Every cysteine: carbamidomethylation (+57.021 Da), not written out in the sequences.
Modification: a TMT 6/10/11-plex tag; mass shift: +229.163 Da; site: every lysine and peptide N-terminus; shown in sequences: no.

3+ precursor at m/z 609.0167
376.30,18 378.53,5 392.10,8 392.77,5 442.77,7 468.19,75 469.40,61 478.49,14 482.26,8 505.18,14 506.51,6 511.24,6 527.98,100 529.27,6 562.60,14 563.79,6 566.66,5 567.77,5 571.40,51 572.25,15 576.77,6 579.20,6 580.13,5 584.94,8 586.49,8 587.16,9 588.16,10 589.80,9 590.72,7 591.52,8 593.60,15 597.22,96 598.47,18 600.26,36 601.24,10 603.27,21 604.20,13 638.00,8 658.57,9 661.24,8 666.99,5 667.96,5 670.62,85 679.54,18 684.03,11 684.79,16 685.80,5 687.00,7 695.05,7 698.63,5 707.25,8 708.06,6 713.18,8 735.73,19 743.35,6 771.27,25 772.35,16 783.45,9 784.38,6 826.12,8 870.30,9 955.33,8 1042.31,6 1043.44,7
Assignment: VINNITAVSSEPPVR (firm)
Formula: C77[13C]4H138N21[15N]O25
Error: -1.4 ppm
Matched intensity: 44%
Protein match: G protein-regulated inducer of neurite outgrowth 3 (Gprin3, Q8BWS5)
Precursor neutral mass: 1824.028 Da
Ions assigned: y4 (468.19), y5 (597.22), y7 (771.27), y8 (870.30), y10 (1042.31), b5 (783.45), b7 (955.33), b7++ (478.49), b8++ (527.98), b9++ (571.40), b11++ (679.54), b14++ (826.12), y5-H2O (579.20), prec-H2O+++ (603.27), y7 isotope (772.35)

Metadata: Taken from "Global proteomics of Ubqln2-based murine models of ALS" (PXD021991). The study covers Homo sapiens and Mus musculus. The study asks how loss or mutation of the proteasome shuttle UBQLN2, linked to familial ALS/FTD, changes the proteome of mouse neural tissue. This dataset is one TMT10-plex of hippocampus from Ubqln2 knockout and wild-type littermate male mice. It was split into 12 high-pH reversed-phase fractions, each analysed by SPS-MS3. Recorded for this sample: material: hippocampus; tmt channels: Ubqln2 knockout and wild type littermates mixed; method: TMT10-plex SPS-MS3, Orbitrap Fusion; fraction: 9. The sample was digested using trypsin. The spectra were recorded with CID fragmentation. Fragments were measured at unit resolution, so match them within 0.5 m/z.